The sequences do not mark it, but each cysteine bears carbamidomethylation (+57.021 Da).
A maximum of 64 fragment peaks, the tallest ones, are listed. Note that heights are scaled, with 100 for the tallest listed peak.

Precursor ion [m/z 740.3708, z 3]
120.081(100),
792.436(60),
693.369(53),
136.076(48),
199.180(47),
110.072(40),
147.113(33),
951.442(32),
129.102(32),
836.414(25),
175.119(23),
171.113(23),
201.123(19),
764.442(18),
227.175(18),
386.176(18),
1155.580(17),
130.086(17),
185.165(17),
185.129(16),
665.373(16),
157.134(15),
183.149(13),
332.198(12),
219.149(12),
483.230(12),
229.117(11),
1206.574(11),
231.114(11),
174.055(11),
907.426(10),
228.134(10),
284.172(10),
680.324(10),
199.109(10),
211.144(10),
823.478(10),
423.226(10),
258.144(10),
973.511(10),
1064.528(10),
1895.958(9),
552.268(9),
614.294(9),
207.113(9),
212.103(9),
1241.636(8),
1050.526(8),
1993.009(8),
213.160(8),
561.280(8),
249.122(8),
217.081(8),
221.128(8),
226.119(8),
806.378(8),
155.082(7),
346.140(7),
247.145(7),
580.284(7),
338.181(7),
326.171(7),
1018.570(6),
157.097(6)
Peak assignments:
m/z 147.113: y1
m/z 423.226: y3
m/z 552.268: y4
m/z 680.324: y5
m/z 836.414: y7
m/z 951.442: y8
m/z 1064.528: y9
m/z 386.176: b3
m/z 483.230: b4
m/z 580.284: b5
m/z 693.369: b6
m/z 792.436: b7
m/z 1155.580: b10
m/z 129.102: y1-H2O
m/z 130.086: y1-NH3
m/z 258.144: y2-H2O
m/z 338.181: b6-H2O^2
m/z 665.373: a6
m/z 764.442: a7
m/z 157.097: GV internal
m/z 183.149: PI-CO internal
m/z 185.165: IV-CO internal
m/z 201.123: DI-CO internal
m/z 211.144: PI internal
m/z 213.160: IV internal
m/z 217.081: TD internal
m/z 219.149: VF-CO internal
m/z 221.128: FT-CO internal
m/z 228.134: VQ internal
m/z 229.117: DI internal
m/z 231.114: FT-H2O internal
m/z 247.145: VF internal
m/z 249.122: FT internal
m/z 120.081: F immonium
Proposed peptide: NRDPPIVFTDIDGVQEFEK (confidence 0.99)
Molecular formula: C99H151N25O33; Intensity explained: 60%; Bond coverage: 12 of 18; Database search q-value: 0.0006; Measured neutral mass: 2218.091 Da; Residues the ladder does not order: N1-D3, F8-D10, G13-V14, F17-E18

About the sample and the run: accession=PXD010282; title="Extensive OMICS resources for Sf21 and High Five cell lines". Species in the dataset: Spodoptera frugiperda and Trichoplusia ni. Recorded for this sample: strain: Sf21; material: cells; extract: tryptic peptides, high pH reversed-phase prefractionated; method: MaxQuant Andromeda peak list, HCD FTMS. Proteins were subjected to digestion with trypsin. The software merged each recognised isotope cluster into one peak at charge 1.